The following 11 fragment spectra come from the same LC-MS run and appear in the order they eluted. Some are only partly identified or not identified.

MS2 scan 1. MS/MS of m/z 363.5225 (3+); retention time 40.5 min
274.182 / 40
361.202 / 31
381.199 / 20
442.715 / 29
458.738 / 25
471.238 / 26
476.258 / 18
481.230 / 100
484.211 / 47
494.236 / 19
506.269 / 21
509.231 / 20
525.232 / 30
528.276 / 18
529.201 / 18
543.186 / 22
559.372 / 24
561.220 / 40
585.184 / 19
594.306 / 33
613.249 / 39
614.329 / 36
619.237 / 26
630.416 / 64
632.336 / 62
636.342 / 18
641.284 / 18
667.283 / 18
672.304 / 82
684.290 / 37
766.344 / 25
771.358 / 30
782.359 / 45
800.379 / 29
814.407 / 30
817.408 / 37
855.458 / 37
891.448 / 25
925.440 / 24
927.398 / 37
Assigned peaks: none made
Best match: no reliable match
Measured neutral mass: 1087.546 Da

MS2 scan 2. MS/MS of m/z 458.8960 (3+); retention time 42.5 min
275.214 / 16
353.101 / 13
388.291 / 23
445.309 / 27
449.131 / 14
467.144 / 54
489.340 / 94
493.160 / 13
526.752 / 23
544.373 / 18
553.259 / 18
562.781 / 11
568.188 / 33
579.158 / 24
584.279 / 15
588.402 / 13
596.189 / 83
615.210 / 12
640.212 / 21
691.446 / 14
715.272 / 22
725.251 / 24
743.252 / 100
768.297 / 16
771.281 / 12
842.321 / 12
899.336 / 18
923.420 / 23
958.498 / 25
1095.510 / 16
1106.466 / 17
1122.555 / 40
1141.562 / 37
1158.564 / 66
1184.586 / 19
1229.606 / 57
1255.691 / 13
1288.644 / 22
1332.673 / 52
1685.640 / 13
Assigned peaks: 388.29: y_3+ | 489.34: y_4+ | 588.40: y_5+ | 640.21: b_6+ | 1184.59: y_10-H2O+
Best match: TAAENEFVTLKK + an aluminium ion in place of three protons (+23.958 Da) (site open) [40%]
Measured neutral mass: 1373.666 Da

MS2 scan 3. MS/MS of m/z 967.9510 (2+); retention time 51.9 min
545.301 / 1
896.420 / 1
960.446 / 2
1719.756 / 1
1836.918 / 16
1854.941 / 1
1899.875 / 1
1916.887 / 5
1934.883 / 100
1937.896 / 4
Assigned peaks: 545.30: y_5+
Best match: SGGSRSFSTASAIT(ph)PSVSR [15%]; SGGSRSFS(ph)TASAITPSVSR [10%]; SGGSRSFSTAS(ph)AITPSVSR [10%]; SGGSRS(ph)FSTASAITPSVSR [5%]
Measured neutral mass: 1933.887 Da

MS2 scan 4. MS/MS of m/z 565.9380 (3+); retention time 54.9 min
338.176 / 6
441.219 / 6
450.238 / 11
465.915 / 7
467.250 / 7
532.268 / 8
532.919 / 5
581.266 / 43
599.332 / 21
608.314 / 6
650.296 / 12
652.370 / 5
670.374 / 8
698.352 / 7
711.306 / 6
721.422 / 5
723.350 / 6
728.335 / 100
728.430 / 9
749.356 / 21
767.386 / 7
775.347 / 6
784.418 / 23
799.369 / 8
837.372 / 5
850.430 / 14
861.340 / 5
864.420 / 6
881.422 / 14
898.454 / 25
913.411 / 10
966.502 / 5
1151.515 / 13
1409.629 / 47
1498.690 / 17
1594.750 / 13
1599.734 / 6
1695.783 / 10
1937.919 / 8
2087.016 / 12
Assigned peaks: 608.31: y_5+ | 749.36: y_13++ | 775.35: b_14++ | 850.43: y_7+ | 1151.52: y_10+ | 1409.63: y_12-NH3+ | 1594.75: y_14+ | 1695.78: precursor+
Best match: TPAQFDADELRAAM(diox)K [35%]
Measured neutral mass: 1694.792 Da

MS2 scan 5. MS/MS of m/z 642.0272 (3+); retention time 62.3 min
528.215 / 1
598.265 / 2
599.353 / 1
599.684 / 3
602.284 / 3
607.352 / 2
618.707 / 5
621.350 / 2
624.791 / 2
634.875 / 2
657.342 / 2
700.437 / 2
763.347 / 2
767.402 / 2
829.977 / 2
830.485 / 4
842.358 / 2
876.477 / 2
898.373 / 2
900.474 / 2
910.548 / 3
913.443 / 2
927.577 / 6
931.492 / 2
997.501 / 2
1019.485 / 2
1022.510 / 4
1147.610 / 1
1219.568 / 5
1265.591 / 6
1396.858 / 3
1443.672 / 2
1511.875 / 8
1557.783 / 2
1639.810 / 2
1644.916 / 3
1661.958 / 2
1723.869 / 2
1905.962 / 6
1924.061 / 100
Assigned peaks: 528.22: b_5+ | 634.88: y_11++ | 829.98: y_14++ | 910.55: y_8-NH3+ | 927.58: y_8+ | 997.50: b_9+ | 1396.86: y_12+ | 1511.88: y_13+ | 1924.06: precursor+
Best match: AGHFDKEIVPVLVSTRK(fo) [25%]; AGHFDKEIVPVLVST(fo)RK [5%]; AGHFDKEIVPVLVS(fo)TRK [5%]
Measured neutral mass: 1923.060 Da

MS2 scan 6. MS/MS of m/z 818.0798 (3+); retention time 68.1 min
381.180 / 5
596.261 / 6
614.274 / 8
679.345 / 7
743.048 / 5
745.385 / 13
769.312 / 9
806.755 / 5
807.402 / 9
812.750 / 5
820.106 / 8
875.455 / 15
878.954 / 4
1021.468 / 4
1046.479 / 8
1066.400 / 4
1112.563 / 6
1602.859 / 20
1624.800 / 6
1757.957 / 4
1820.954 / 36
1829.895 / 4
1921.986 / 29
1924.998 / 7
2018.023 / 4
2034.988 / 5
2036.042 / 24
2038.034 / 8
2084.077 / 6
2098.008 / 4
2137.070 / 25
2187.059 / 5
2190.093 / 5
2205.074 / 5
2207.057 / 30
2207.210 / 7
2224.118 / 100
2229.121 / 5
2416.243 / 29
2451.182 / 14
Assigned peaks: 614.27: b_6-H2O+ | 745.39: y_12++ | 875.46: y_14++ | 1112.56: y_19++ | 1602.86: y_13+ | 1820.95: y_15+ | 1921.99: y_16+ | 2018.02: y_17-H2O+ | 2036.04: y_17+ | 2137.07: y_18+ | 2207.06: y_19-NH3+ | 2224.12: y_19+
Best match: EVSTNTAM(ox)IQT(fo)SKTEITELRR [10%]; EVSTNTAM(ox)IQTSKTEIT(fo)ELRR [10%]; EVSTNTAM(ox)IQTSKT(fo)EITELRR [10%]; EVSTNTAM(ox)IQTS(fo)KTEITELRR [5%]
Measured neutral mass: 2451.218 Da

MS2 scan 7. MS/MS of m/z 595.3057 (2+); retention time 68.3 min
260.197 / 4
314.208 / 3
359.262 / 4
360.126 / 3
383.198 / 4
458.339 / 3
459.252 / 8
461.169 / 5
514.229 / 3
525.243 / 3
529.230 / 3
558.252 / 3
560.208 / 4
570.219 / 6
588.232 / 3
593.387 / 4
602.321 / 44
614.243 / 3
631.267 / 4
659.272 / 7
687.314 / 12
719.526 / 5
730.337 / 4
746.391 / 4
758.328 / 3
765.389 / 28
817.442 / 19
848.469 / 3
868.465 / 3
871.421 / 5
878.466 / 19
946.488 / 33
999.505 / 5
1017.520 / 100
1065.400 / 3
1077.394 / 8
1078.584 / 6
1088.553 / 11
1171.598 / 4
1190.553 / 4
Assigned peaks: 260.20: y_2+ | 359.26: y_3+ | 458.34: y_4+ | 817.44: y_7+ | 946.49: y_8+ | 999.51: y_9-H2O+ | 1017.52: y_9+ | 1088.55: y_10+
Best match: TAAEN(-nh3)DFVVLK [70%]
Measured neutral mass: 1188.597 Da

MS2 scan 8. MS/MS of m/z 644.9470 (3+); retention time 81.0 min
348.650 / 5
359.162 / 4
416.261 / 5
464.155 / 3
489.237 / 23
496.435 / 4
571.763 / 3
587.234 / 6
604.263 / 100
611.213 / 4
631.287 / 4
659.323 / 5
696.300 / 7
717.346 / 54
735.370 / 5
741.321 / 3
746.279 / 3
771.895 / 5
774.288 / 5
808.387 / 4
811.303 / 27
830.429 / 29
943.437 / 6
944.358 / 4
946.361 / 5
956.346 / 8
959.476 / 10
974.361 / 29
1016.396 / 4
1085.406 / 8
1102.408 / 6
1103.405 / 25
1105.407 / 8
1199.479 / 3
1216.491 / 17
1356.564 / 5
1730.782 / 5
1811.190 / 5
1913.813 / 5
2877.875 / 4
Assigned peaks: 489.24: y_4+ | 587.23: y_5-NH3+ | 604.26: y_5+ | 717.35: y_6+ | 811.30: b_8+ | 830.43: y_7+ | 946.36: a_9+ | 956.35: b_9-H2O+ | 959.48: y_8+ | 974.36: b_9+ | 1085.41: b_10-H2O+ | 1103.41: b_10+ | 1216.49: b_11+
Best match: AEDGSVIDYELIDQDAR with an aluminium ion in place of three protons (+23.958 Da); the site is not settled [40%]
Measured neutral mass: 1931.819 Da

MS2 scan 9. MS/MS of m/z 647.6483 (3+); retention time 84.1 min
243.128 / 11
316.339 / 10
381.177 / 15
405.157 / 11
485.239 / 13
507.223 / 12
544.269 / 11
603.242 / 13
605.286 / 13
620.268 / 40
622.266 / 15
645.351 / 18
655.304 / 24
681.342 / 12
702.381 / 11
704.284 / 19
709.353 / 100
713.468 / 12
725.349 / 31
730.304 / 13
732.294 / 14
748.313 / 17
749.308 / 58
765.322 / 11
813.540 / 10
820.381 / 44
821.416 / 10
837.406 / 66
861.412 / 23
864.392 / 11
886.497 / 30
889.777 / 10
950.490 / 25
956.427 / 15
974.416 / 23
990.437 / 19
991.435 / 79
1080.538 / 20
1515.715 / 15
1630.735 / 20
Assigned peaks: 381.18: y_3+ | 603.24: b_5-NH3+ | 605.29: y_5-NH3+ | 620.27: b_5+ | 645.35: y_6-CH4SO+ | 709.35: y_6+ | 749.31: b_6+ | 820.38: y_7-NH3+ | 837.41: y_7+ | 886.50: y_8-CH4SO+ | 950.49: y_8+ | 974.42: b_8-NH3+ | 991.44: b_8+ | 1630.74: b_14-NH3+
Best match: TM(diox)QNLEIELQSQLSM(ox)K [35%]
Measured neutral mass: 1939.923 Da

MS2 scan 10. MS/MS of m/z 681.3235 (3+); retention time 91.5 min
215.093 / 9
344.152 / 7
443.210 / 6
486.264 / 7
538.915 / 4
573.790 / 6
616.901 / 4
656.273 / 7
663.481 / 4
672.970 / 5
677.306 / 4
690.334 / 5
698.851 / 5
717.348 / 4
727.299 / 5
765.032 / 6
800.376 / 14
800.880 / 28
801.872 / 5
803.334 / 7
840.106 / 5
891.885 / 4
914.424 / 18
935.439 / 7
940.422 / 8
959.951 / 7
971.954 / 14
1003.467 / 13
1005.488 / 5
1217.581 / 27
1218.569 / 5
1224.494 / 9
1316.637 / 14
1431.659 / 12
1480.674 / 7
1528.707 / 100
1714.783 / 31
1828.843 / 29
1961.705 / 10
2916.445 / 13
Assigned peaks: 800.88: y_14++ | 891.89: b_16++ | 914.42: y_16++ | 971.95: y_17++ | 1218.57: y_10+ | 1714.78: y_15+
Best match: VDINAPDVDVQGPDWHLK and an aluminium ion in place of three protons (+23.958 Da), position not fixed by the fragments [40%]
Measured neutral mass: 2040.949 Da

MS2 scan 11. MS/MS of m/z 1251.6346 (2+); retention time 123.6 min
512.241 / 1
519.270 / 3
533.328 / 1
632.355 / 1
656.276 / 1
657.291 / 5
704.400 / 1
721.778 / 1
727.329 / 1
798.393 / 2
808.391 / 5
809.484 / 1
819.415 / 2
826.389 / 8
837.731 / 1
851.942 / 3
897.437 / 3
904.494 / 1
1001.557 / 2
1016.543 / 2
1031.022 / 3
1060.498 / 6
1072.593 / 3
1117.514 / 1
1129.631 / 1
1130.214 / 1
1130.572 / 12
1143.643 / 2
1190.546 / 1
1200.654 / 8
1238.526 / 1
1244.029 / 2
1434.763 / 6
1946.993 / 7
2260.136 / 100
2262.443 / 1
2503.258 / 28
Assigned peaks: 519.27: y_5+ | 632.36: y_6+ | 1001.56: y_10+ | 1072.59: y_11+ | 1130.57: y_23++ | 1143.64: y_12+ | 1200.65: y_13+ | 1434.76: y_15+ | 2260.14: y_23+
Best match: NKSINPDEAVAYGAAVQAAILSGDK [90%]
Modifications: none
Chemical formula: C108H176N30O38
Taxon: Homo sapiens
Measured neutral mass: 2501.255 Da

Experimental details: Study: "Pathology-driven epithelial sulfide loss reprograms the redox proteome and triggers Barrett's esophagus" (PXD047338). Biological source: Homo sapiens. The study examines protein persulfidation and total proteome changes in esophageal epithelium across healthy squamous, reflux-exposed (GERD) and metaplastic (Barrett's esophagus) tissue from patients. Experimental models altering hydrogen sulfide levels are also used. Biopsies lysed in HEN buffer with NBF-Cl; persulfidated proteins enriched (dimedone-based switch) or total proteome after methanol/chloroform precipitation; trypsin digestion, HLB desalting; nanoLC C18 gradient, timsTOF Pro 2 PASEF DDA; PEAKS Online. Sample details: material: esophageal biopsy. The peptides come from proteins digested with trypsin. The measurements were made on timsTOF Pro 2.